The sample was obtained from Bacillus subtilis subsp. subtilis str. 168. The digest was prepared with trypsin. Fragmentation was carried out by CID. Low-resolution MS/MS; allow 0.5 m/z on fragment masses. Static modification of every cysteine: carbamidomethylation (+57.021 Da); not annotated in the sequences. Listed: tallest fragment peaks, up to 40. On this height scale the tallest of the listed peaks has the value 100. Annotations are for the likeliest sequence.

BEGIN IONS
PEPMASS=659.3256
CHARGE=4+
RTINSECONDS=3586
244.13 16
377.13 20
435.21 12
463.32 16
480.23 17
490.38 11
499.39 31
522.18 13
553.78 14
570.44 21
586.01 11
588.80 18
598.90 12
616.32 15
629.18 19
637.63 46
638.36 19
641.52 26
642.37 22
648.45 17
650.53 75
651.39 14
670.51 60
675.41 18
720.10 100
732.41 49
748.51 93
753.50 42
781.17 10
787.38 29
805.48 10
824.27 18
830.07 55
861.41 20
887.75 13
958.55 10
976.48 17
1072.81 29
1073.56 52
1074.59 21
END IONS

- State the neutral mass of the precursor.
  M = (m/z − 1.00728) × 4 = 2633.273 Da.

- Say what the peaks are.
  377.13 [y(3) +TEK]; 490.38 [y(4) +L]; 675.41 [y(6) +GQ]; 732.41 [y(7) +G]; 861.41 [y(8) +E]; 976.48 [y(9) +D]; 570.44 [y(10)++ +Y]; 598.90 [y(11)++ +G]; 648.45 [y(12)++ +V]; 463.32 [b(9)++]; 588.80 [b(12)++ +PPG]; 670.51 [b(13)++ +Y]; 720.10 [b(14)++ +V]; 748.51 [b(15)++ +G]; 499.39 [b(15)+++]; 830.07 [b(16)++ +Y]; 553.78 [b(16)+++]; 887.75 [b(17)++ +D]; 753.50 [b(22)+++]; 787.38 [b(23)+++ +T]; 958.55 [y(9)-H2O]

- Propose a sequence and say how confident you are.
  HSTSRLVGSPPGYVGYDEGGQLTEK
How sure: 99%

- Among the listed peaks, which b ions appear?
  b9, b12, b13, b14, b15, b16, b17, b22 and b23.

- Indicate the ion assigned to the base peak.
  The signal at m/z 720.10 is annotated b(14)++: the first 14 residues (HSTSRLVGSPPGYV), charge 2+.